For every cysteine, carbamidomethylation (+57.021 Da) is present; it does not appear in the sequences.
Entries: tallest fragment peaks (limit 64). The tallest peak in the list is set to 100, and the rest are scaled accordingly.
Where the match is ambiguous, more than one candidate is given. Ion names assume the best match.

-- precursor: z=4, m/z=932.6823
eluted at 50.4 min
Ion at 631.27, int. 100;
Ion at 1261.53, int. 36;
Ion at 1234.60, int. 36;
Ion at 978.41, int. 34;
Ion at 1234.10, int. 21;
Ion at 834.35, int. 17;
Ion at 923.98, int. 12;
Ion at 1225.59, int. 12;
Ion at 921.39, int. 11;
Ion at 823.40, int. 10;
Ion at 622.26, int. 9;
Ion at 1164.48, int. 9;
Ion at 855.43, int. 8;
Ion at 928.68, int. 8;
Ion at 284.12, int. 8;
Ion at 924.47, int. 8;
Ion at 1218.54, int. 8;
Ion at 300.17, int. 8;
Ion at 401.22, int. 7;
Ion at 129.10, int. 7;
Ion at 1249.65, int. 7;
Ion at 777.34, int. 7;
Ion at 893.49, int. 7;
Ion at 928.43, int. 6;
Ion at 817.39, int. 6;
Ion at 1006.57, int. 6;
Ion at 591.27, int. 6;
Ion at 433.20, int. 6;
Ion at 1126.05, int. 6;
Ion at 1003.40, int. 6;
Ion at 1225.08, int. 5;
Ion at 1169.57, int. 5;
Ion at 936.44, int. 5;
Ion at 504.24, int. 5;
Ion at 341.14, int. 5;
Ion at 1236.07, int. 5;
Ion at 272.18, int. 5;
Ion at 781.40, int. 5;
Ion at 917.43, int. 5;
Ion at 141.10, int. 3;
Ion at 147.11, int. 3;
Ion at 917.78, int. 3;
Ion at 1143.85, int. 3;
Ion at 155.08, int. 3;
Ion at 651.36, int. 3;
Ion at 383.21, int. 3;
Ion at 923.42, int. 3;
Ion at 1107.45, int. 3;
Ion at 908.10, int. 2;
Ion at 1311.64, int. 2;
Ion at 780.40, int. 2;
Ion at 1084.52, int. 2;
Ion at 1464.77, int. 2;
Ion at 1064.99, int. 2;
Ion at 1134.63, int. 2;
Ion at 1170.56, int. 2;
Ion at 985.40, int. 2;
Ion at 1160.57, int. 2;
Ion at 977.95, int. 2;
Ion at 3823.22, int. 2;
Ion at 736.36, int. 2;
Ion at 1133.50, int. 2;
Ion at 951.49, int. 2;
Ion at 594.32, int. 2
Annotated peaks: y15++ 631.27; y15 1261.53; b21++ isotope 1234.60; y12 978.41; b21++ 1234.10; y10 834.35; b21-NH3++ 1225.59; y11 921.39; y15-H2O++ 622.26; y14 1164.48; precursor-NH3++++ isotope 928.68; EPG internal 284.12; b2 300.17; b3 401.22; y1-H2O 129.10; b10 1249.65; y9 777.34; b7 893.49; precursor-NH3++++ 928.43; b8 1006.57; y7 591.27; y5 433.20; b19++ 1126.05; b21-H2O++ 1225.08; b20++ 1169.57; b25+++ 936.44; y6 504.24; PGEG internal 341.14; a2 272.18; b24+++ 917.43; y1 147.11; PG internal 155.08; b5 651.36; b3-H2O 383.21; y13 1107.45; b6 780.40; b12 1464.77; b9 1134.63; b20-H2O++ 1160.57; b16-H2O++ 951.49
Rank 1: LWTIHELLQDSKPDKDMEASEPGEGSGGESAGGGDK
Chance of being right: 99%
Modifications: none
Chemical formula: C156H243N43O61S
Precursor error: +1.2 ppm
Matched intensity: 81%
Bond coverage: 22 of 35
Protein: Coiled-coil domain-containing protein 107 (CCDC107, Q8WV48)
Observed mass: 3726.700 Da
Residues the ladder does not order: L1-W2, I4-H5, S11-K12, P13-A19, G28-E29, G32-D35

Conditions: Species of origin: Homo sapiens. Enzyme: trypsin. Fragmentation type: HCD.